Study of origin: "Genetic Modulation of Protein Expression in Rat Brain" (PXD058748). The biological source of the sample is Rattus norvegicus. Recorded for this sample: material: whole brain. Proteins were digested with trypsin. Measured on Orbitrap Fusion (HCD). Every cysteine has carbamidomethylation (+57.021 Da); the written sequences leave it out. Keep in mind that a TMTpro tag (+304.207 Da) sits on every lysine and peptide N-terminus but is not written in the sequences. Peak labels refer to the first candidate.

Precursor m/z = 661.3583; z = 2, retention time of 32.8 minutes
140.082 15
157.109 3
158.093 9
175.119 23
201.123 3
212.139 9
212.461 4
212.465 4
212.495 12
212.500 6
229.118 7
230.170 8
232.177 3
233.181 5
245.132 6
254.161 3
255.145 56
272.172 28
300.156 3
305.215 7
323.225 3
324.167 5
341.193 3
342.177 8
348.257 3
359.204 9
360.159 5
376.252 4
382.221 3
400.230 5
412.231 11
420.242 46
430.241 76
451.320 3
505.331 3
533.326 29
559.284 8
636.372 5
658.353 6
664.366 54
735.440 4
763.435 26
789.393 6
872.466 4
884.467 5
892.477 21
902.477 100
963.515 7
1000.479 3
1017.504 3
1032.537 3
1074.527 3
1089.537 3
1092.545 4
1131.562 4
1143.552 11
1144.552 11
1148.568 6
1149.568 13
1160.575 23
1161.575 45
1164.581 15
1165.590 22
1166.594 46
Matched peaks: [(157.109, "y1-H2O"), (158.093, "y1-NH3"), (175.119, "y1"), (201.123, "internal VE-CO"), (229.118, "internal VE"), (245.132, "internal LM"), (254.161, "y2-H2O"), (255.145, "y2-NH3"), (272.172, "y2"), (300.156, "internal VEA"), (305.215, "intact tag"), (341.193, "y3-H2O"), (342.177, "y3-NH3"), (359.204, "y3"), (360.159, "internal MVE"), (412.231, "y4-H2O"), (420.242, "b1"), (430.241, "y4"), (505.331, "a2"), (533.326, "b2"), (559.284, "y5"), (636.372, "a3"), (658.353, "y6"), (664.366, "b3"), (735.440, "a4"), (763.435, "b4"), (789.393, "y7"), (884.467, "y8-H2O"), (892.477, "b5"), (902.477, "y8"), (963.515, "b6"), (1032.537, "b7-H2O")]
Best candidate: DLMVEASPR
Confidence: high
Chemical formula: C50[13C]7H97N13[15N]2O18S | Calculated mass: 1320.7032 Da | Mass error: -0.9 ppm | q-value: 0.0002 | Precursor neutral mass: 1320.702 Da